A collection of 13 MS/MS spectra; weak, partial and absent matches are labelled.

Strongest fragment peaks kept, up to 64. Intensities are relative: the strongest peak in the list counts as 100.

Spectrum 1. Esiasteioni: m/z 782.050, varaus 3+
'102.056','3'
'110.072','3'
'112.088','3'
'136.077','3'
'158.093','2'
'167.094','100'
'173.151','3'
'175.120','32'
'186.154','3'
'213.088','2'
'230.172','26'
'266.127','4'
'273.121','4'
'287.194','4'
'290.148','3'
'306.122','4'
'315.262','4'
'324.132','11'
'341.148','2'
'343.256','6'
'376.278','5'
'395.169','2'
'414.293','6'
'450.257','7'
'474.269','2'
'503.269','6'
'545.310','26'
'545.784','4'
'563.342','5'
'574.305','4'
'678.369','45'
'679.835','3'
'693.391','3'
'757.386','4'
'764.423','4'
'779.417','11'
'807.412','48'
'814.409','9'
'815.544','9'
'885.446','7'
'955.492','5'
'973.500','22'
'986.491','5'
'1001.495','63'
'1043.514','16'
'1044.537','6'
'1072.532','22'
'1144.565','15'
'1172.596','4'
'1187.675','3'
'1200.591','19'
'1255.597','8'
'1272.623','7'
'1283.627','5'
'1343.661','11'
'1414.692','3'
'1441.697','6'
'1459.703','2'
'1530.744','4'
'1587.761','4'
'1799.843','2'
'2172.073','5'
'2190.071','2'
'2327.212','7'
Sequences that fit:
* [TMT6plex]-GYIDEH[Carbamidomethyl]AQTGTAGPDAAIDR, 0.90
PTMs: a TMT 6/10/11-plex tag on the N-terminus and carbamidomethylation on H6
Calculated monoisotopic mass: 2343.1294 Da
Fragment assignments: y1+ +R = 175.120, y2+ +D = 290.148, y4+ +AI = 474.269, y5+ +A = 545.310, y7+ +PD = 757.386, y8+ +G = 814.409, y9+ +A = 885.446, y10+ +T = 986.491, y11+ +G = 1043.514, y12+ +T = 1144.565, y13+ +Q = 1272.623, y14+ +A = 1343.661, b1+ +[TMT6plex]-G = 287.194, b2+ +Y = 450.257, b3+ +I = 563.342, b4+ +D = 678.369, b5+ +E = 807.412, b6+ +H[Carbamidomethyl] = 1001.495, b7+ +A = 1072.532, b8+ +Q = 1200.591, b10++ +TG = 679.835, b11+ +T = 1459.703, b12+ +A = 1530.744, b13+ +G = 1587.761, b15+ +PD = 1799.843, y1-NH3+ = 158.093, y2-NH3+ = 273.121, y13-NH3+ = 1255.597, b9-H2O+ = 1283.627, b11-H2O+ = 1441.697, a5+ = 779.417, a6+ = 973.500, a7+ = 1044.537, a8+ = 1172.596, internal PD = 213.088, internal H[Carbamidomethyl]A = 266.127, internal EH[Carbamidomethyl]-H2O = 306.122, internal EH[Carbamidomethyl] = 324.132, internal AGPD = 341.148, internal EH[Carbamidomethyl]A = 395.169, imm. E = 102.056, imm. H = 110.072, imm. R-NH3 = 112.088, imm. Y = 136.077, cleaved tag = 230.172

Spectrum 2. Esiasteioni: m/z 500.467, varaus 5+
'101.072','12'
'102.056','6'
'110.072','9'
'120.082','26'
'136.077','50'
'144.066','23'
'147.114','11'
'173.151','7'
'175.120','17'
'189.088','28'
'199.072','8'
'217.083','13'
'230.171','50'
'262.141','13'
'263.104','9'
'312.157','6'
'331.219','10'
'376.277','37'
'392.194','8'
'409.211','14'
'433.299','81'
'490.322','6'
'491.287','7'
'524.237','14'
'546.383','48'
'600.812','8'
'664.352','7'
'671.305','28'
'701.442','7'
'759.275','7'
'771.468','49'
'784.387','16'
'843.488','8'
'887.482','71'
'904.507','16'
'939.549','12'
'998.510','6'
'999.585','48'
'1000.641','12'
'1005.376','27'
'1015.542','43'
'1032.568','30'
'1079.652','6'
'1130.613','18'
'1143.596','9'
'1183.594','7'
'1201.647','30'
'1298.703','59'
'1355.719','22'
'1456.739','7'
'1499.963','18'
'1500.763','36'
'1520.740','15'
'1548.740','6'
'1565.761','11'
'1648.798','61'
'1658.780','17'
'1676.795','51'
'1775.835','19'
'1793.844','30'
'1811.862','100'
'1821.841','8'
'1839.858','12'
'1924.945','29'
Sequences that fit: no confident match

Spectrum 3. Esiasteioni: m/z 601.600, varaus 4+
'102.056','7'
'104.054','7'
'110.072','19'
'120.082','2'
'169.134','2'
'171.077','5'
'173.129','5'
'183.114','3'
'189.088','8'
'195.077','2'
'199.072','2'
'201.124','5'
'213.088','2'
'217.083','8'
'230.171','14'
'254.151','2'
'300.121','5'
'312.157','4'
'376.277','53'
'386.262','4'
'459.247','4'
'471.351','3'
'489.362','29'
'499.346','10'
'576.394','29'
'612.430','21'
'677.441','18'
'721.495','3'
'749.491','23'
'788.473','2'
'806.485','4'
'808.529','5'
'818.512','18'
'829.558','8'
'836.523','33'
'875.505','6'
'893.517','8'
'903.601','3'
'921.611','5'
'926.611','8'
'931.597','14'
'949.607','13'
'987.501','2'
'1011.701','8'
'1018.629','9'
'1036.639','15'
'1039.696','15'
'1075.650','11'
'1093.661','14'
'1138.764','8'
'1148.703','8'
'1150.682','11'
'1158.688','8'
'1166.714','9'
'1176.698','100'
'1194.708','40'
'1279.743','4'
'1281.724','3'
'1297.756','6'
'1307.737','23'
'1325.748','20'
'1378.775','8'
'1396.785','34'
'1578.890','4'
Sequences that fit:
* [TMT6plex]-VGILHSLSGTMAISETSLK[TMT6plex] at M+1, 0.99
PTMs: a TMT 6/10/11-plex tag on the N-terminus and a TMT 6/10/11-plex tag on K19
Calculated monoisotopic mass: 2401.3656 Da
Fragment assignments: y1+ +K[TMT6plex] = 376.277, y2+ +L = 489.362, y3+ +S = 576.394, y4+ +T = 677.441, y5+ +E = 806.485, y6+ +S = 893.517, b2+ +[TMT6plex]-VG = 386.262, b3+ +I = 499.346, b4+ +L = 612.430, b5+ +H = 749.491, b6+ +S = 836.523, b7+ +L = 949.607, b8+ +S = 1036.639, b9+ +G = 1093.661, b10+ +T = 1194.708, b11+ +M = 1325.748, b12+ +A = 1396.785, y5-H2O+ = 788.473, y6-H2O+ = 875.505, b6-H2O+ = 818.512, b7-H2O+ = 931.597, b8-H2O+ = 1018.629, b9-H2O+ = 1075.650, b10-H2O+ = 1176.698, b11-H2O+ = 1307.737, b12-H2O+ = 1378.775, b14-H2O+ = 1578.890, a3+ = 471.351, a5+ = 721.495, a6+ = 808.529, a7+ = 921.611, a10+ = 1166.714, a11+ = 1297.756, internal TS-H2O = 171.077, internal SL-CO = 173.129, internal SL-H2O = 183.114, internal TS = 189.088, internal SE-H2O = 199.072, internal SL = 201.124, internal SE = 217.083, imm. E = 102.056, imm. M = 104.054, imm. H = 110.072, cleaved tag = 230.171

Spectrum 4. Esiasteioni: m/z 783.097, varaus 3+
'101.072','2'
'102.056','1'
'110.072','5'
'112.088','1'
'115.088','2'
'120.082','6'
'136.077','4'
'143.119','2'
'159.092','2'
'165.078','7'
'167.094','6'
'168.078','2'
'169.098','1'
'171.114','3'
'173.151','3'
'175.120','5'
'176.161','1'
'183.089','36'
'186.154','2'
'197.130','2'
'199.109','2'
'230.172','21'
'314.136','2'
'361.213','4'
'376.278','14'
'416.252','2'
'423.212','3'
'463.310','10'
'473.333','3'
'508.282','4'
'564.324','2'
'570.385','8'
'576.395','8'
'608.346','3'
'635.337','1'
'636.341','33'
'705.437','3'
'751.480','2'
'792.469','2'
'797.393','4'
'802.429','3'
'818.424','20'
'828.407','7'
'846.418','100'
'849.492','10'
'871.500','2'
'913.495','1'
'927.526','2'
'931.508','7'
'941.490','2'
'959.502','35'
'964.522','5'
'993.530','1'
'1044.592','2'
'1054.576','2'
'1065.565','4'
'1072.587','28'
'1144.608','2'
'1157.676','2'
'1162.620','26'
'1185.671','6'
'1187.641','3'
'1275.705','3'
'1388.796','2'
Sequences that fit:
* [TMT6plex]-M[Oxidation]FQH[Carbamidomethyl]ILLPTDGSELSK[TMT6plex], 0.70
* other, 0.30
Fragment assignments: y1+ +K[TMT6plex] = 376.278, y2+ +S = 463.310, y3+ +L = 576.395, y4+ +E = 705.437, y5+ +S = 792.469, y6+ +G = 849.492, y7+ +D = 964.522, y8+ +T = 1065.565, y9+ +P = 1162.620, y10+ +L = 1275.705, y11+ +L = 1388.796, b4+ = 846.418, b5+ +I = 959.502, b6+ +L = 1072.587, b7+ +L = 1185.671, y9-H2O+ = 1144.608, b4-H2O+ = 828.407, b5-H2O+ = 941.490, b6-H2O+ = 1054.576, a4+ = 818.424, a5+ = 931.508, a6+ = 1044.592, a7+ = 1157.676, internal PT-CO = 171.114, internal PT = 199.109, internal PTD = 314.136, imm. Q = 101.072, imm. E = 102.056, imm. H = 110.072, imm. F = 120.082, cleaved tag = 230.172

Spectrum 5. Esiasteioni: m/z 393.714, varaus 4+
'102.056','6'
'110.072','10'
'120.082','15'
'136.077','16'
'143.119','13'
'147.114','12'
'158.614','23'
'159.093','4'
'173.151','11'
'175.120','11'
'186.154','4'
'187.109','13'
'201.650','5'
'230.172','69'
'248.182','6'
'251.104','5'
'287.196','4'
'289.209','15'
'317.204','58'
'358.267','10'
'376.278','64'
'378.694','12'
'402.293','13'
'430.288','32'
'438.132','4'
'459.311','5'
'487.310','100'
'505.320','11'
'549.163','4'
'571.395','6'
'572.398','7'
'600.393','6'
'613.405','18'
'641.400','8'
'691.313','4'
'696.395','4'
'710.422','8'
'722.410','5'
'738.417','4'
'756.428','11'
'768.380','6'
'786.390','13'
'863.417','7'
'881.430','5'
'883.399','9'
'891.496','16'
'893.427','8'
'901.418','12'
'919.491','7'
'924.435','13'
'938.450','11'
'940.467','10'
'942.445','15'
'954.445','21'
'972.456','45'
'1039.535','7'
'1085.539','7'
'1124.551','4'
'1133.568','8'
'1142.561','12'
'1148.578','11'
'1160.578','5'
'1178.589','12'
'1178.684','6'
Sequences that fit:
* [TMT6plex]-SLGIADGSVEK[TMT6plex] with a calcium ion in place of two protons (+37.947 Da); the site is not settled, 0.90
Fragment assignments: y1+ +K[TMT6plex] = 376.278, y2+ +E = 505.320, y6+ = 901.418, y7+ +A = 972.456, y8+ +I = 1085.539, y9+ +G = 1142.561, b1+ +[TMT6plex]-S = 317.204, b2+ +L = 430.288, b3+ +G = 487.310, b4+ +I = 600.393, b7+ +AD[Cation:Ca]G = 881.430, y1-H2O+ = 358.267, y6-H2O+ = 883.399, y7-H2O+ = 954.445, y9-H2O+ = 1124.551, b7-H2O+ = 863.417, a1+ = 289.209, a2+ = 402.293, a3+ = 459.311, a4+ = 572.398, internal SV = 187.109, imm. E = 102.056, cleaved tag = 230.172

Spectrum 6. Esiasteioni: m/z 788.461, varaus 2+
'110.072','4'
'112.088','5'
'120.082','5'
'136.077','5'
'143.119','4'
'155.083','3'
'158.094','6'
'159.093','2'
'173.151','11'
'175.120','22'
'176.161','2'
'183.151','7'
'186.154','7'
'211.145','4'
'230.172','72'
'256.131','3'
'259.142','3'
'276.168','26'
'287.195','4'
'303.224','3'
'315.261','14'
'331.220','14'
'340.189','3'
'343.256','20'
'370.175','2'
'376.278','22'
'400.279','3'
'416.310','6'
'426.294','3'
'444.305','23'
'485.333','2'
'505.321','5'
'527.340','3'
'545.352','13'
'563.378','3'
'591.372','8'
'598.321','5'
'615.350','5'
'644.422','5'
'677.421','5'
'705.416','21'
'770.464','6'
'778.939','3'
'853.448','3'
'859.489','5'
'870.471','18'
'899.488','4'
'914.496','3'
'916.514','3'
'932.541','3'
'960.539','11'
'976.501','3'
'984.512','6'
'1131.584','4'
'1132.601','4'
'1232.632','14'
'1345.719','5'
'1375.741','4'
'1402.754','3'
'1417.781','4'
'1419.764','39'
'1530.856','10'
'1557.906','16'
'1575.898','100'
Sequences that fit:
* [TMT6plex]-TITVQPW[Oxidation]EK[TMT6plex], 0.35
* [TMT6plex]-TITVQP[Oxidation]WEK[TMT6plex], 0.30
* other, 0.35
The peaks do not settle the modification site.
Fragment assignments (best match): y1+ +K[TMT6plex] = 376.278, y2+ +E = 505.321, b1+ +[TMT6plex]-T = 331.220, b2+ +I = 444.305, b3+ +T = 545.352, b4+ +V = 644.422, y5-H2O+ = 914.496, b2-H2O+ = 426.294, b3-H2O+ = 527.340, a1+ = 303.224, a2+ = 416.310, imm. W = 159.093, cleaved tag = 230.172

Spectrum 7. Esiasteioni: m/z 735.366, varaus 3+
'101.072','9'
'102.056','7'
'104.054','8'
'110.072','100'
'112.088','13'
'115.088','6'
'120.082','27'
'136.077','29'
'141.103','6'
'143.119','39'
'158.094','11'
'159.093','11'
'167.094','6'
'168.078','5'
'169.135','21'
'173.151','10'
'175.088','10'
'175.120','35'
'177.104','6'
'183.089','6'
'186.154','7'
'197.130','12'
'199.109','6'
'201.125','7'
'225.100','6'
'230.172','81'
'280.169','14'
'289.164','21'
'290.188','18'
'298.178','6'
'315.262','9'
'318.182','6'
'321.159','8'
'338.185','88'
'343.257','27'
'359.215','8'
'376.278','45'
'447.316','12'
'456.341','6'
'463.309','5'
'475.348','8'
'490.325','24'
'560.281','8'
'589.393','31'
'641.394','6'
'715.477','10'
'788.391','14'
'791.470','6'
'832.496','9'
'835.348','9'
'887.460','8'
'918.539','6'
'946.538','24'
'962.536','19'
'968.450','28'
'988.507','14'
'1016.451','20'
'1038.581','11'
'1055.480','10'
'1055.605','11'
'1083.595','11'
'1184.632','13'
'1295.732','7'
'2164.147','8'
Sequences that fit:
* [TMT6plex]-LFVW[Oxidation]GNHSPTMYADYR at M+2, 0.40
* [TMT6plex]-LFVWGNHSPTM[Oxidation]YADYR at M+2, 0.25
* [TMT6plex]-LFVWGNH[Oxidation]SPTMYADYR at M+2, 0.20
* [TMT6plex]-LFVWGNHSP[Oxidation]TMYADYR at M+2, 0.05
The peaks do not settle the modification site.
Fragment assignments (best match): y1+ +R = 175.120, y2+ +Y = 338.185, y8+ = 1016.451, b1+ +[TMT6plex]-L = 343.257, b2+ +F = 490.325, b3+ +V = 589.393, b4+ +W[Oxidation] = 791.470, b6+ +GN = 962.536, y1-NH3+ = 158.094, y2-NH3+ = 321.159, a1+ = 315.262, internal PT = 199.109, internal HS = 225.100, imm. M = 104.054, imm. H = 110.072, imm. R-NH3 = 112.088, imm. F = 120.082, imm. Y = 136.077, imm. W = 159.093, cleaved tag = 230.172

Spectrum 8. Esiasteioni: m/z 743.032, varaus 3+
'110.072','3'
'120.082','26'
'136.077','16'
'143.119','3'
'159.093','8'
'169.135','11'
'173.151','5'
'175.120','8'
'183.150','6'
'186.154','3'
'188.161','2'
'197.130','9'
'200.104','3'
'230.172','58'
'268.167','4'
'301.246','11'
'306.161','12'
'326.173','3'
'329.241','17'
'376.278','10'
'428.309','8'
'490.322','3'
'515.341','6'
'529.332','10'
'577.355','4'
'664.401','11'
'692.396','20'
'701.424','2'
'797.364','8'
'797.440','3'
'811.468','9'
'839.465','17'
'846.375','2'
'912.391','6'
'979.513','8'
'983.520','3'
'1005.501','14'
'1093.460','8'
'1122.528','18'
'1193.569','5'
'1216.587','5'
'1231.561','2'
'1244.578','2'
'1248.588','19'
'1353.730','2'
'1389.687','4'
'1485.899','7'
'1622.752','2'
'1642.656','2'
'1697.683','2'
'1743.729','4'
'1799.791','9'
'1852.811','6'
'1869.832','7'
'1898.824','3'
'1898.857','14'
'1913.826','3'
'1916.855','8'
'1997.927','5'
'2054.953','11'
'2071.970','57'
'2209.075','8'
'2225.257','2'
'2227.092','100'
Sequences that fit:
* [TMT6plex]-VVSWYDNEWGYSNK[TMT6plex], carrying a sodium ion in place of a proton (+21.982 Da) at an undetermined site, 0.90
Fragment assignments: y1+ +K[TMT6plex] = 376.278, y2+ +N = 490.322, y3+ +S = 577.355, y5+ +GY = 797.440, y6+ +W = 983.520, y8+ +NE[Cation:Na] = 1248.588, y12+ = 1799.791, y13+ +V = 1898.857, b1+ +[TMT6plex]-V = 329.241, b2+ +V = 428.309, b3+ +S = 515.341, b4+ +W = 701.424, b6+ +YD = 979.513, b8+ +NE[Cation:Na] = 1244.578, y8-NH3+ = 1231.561, a1+ = 301.246, a8+ = 1216.587, p+ = 2227.092, imm. Y = 136.077, imm. W = 159.093, cleaved tag = 230.172

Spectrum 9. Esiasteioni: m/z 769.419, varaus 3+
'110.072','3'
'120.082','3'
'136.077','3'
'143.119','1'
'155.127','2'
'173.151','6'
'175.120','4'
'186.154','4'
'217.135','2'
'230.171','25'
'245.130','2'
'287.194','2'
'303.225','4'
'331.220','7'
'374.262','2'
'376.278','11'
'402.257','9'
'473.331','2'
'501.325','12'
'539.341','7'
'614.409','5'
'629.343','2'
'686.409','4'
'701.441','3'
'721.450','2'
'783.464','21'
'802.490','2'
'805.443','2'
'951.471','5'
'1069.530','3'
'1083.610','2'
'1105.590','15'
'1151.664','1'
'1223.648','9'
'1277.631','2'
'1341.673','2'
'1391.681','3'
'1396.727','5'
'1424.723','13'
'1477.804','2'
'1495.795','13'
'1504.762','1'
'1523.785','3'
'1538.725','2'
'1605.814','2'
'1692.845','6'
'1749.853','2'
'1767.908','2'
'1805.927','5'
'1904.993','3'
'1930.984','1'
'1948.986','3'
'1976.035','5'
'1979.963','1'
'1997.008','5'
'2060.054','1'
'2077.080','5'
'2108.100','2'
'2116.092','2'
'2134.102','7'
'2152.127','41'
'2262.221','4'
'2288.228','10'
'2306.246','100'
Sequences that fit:
* [TMT6plex]-TAVISTINGDSNVPFYK[TMT6plex] with a sodium ion in place of a proton (+21.982 Da); the site is not settled, 0.90
Fragment assignments: y1+ +K[TMT6plex] = 376.278, y2+ +Y = 539.341, y3+ +F = 686.409, y4+ +P = 783.464, y7+ +SNV = 1083.610, y9+ +GD[Cation:Na] = 1277.631, y10+ +N = 1391.681, y11+ +I = 1504.762, y12+ +T = 1605.814, y13+ +S = 1692.845, y14+ +I = 1805.927, y15+ +V = 1904.993, y16+ +A = 1976.035, b1+ +[TMT6plex]-T = 331.220, b2+ +A = 402.257, b3+ +V = 501.325, b4+ +I = 614.409, b5+ +S = 701.441, b6+ +T = 802.490, b10+ = 1223.648, b12+ +SN = 1424.723, b13+ +V = 1523.785, b15+ +PF = 1767.908, b16+ +Y = 1930.984, a1+ = 303.225, a2+ = 374.262, a3+ = 473.331, a12+ = 1396.727, a13+ = 1495.795, p+ = 2306.246, imm. F = 120.082, imm. Y = 136.077, cleaved tag = 230.171

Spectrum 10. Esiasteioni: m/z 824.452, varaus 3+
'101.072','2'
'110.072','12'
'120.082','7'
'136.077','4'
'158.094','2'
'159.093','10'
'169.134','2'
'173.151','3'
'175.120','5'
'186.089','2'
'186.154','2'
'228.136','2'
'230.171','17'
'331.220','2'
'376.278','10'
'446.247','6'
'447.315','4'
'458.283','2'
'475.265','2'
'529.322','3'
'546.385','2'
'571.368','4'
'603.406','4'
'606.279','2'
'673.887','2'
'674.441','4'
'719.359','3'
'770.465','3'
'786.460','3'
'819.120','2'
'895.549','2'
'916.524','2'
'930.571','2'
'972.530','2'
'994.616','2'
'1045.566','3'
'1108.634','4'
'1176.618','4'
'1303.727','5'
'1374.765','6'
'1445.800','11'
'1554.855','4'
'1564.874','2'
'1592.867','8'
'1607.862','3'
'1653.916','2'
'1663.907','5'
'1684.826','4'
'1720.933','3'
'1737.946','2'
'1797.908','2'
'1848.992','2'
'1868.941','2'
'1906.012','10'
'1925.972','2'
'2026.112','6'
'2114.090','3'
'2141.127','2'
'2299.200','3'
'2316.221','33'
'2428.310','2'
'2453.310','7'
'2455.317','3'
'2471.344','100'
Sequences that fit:
* [TMT6plex]-TDC[Carbamidomethyl]LVVGLFEGQNLAGVAK[TMT6plex] with a sodium ion in place of a proton (+21.982 Da) (unlocalised), 0.90
Fragment assignments: y1+ +K[TMT6plex] = 376.278, y2+ +A = 447.315, y3+ +V = 546.385, y4+ +G = 603.406, y5+ +A = 674.441, y13+ = 1554.855, y14+ +V = 1653.916, y17+ +C[Carbamidomethyl]LV = 2026.112, y18+ +D = 2141.127, b1+ +[TMT6plex]-T = 331.220, b2+ +D = 446.247, b3+ +C[Carbamidomethyl] = 606.279, b4+ +L = 719.359, b13+ = 1684.826, b14+ +L = 1797.908, b15+ +A = 1868.941, b16+ +G = 1925.972, p+ = 2471.344, imm. Q = 101.072, imm. F = 120.082, cleaved tag = 230.171

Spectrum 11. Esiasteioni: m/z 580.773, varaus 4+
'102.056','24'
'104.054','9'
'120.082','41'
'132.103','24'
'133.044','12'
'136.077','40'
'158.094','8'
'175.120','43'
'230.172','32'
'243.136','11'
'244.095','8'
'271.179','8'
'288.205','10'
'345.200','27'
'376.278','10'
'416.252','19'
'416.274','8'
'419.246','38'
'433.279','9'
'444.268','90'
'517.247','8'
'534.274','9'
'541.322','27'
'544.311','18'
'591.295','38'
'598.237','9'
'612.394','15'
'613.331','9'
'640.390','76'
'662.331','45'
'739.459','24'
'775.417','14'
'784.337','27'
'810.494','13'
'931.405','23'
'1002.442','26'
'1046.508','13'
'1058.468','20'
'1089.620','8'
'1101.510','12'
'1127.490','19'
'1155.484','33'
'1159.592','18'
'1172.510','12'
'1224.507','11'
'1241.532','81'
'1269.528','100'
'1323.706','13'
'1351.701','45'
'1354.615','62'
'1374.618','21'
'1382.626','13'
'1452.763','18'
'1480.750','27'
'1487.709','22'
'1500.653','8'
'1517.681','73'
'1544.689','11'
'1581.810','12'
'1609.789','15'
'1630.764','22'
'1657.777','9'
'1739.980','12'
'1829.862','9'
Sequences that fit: no reliable match

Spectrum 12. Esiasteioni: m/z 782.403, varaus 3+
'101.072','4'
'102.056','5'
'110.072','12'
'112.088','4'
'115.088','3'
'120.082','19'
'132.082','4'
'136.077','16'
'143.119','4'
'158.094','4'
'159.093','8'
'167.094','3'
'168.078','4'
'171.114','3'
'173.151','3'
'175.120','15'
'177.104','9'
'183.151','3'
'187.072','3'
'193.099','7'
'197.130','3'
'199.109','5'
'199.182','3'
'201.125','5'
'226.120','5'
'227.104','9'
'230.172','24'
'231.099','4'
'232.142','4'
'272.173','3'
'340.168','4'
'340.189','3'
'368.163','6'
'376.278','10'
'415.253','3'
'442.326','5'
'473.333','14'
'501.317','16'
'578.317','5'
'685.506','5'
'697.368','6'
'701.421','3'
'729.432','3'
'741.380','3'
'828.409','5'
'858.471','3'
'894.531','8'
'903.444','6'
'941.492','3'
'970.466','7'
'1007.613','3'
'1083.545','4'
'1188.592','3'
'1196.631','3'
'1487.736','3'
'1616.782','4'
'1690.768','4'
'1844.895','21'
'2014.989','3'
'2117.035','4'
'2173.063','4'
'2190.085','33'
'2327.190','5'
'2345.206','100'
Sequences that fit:
* [TMT6plex]-GQYYSLPQLGEELDVAVGR with a sodium ion in place of a proton (+21.982 Da) (unlocalised), 0.90
Fragment assignments: y1+ +R = 175.120, y2+ +G = 232.142, y5+ +VAV = 501.317, y7+ +LD = 729.432, y8+ +E = 858.471, b2+ +[TMT6plex]-GQ = 415.253, b3+ +Y = 578.317, b4+ +Y = 741.380, b5+ +S = 828.409, b6+ +L = 941.492, b11+ = 1487.736, b12+ +E = 1616.782, b14+ +LD = 1844.895, b16+ +VA = 2014.989, y1-NH3+ = 158.094, p+ = 2345.206, imm. Q = 101.072, imm. E = 102.056, imm. R-NH3 = 112.088, imm. Y = 136.077, cleaved tag = 230.172

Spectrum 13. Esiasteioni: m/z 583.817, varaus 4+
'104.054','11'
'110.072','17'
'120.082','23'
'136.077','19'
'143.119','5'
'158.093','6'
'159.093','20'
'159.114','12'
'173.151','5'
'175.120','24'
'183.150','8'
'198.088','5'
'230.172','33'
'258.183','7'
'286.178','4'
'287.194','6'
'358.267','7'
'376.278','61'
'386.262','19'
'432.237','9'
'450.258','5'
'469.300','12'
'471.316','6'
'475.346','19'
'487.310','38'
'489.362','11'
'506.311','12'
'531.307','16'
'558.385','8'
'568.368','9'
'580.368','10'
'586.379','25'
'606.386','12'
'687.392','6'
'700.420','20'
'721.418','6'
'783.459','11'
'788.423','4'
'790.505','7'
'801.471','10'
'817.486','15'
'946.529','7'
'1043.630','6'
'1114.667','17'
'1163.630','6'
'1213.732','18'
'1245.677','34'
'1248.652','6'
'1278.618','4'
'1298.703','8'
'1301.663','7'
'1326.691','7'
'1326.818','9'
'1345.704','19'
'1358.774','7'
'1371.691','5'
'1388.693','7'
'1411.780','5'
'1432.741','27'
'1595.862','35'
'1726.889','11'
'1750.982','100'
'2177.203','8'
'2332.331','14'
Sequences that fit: none found

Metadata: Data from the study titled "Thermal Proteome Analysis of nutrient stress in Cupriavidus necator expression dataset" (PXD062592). Sample organism: Cupriavidus necator H16. The digest was prepared with trypsin. The spectra were recorded on Q Exactive. Charge deconvolution was applied to those fragments whose charge was readable.